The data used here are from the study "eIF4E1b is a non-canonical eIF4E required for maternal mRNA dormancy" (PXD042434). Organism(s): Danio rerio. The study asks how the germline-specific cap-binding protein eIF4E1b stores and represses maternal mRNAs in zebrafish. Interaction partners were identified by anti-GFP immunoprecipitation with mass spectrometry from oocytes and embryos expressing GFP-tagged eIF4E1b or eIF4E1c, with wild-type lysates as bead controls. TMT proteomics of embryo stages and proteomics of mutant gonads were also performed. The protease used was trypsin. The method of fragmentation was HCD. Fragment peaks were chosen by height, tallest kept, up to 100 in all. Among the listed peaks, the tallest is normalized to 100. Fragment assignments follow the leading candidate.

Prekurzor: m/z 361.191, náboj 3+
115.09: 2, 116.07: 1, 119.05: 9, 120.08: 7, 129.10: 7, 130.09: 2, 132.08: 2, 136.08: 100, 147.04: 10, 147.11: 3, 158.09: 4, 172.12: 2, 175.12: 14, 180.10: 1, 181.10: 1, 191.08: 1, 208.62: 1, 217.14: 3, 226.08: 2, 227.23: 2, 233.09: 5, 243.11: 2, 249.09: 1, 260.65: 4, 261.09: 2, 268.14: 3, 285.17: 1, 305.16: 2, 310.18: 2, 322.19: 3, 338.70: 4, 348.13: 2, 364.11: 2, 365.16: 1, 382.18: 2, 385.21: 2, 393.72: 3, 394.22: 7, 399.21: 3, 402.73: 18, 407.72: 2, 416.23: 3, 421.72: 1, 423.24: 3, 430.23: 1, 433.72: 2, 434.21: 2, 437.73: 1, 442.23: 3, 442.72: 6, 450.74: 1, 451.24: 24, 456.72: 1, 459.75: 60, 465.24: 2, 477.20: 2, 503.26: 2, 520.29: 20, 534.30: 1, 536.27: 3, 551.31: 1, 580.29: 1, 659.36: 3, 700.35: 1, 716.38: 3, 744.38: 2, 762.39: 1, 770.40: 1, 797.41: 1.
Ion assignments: 175.12 = y1 +R | 322.19 = y2 +F | 423.24 = y3 +T | 520.29 = y4 +P | 260.65 = y4^2+ | 338.70 = y5^2+ +R | 402.73 = y6^2+ +Q | 459.75 = y7^2+ +N | 158.09 = y1-17 | 305.16 = y2-17 | 503.26 = y4-17 | 659.36 = y5-17 | 393.72 = y6-18^2+ | 394.22 = y6-17^2+ | 450.74 = y7-18^2+ | 451.24 = y7-17^2+ | 261.09 = b2-17 | 243.11 = int. NQ | 285.17 = int. QR | 399.21 = int. NQR | 120.08 = immonium F | 136.08 = immonium Y
Sequence: YNQRPTFR - 0.99
Molecular formula: C48H72N16O13; Theoretical neutral mass: 1080.5465 Da; Backbone bonds with an ion: 7 of 7; Protein's organism: Danio rerio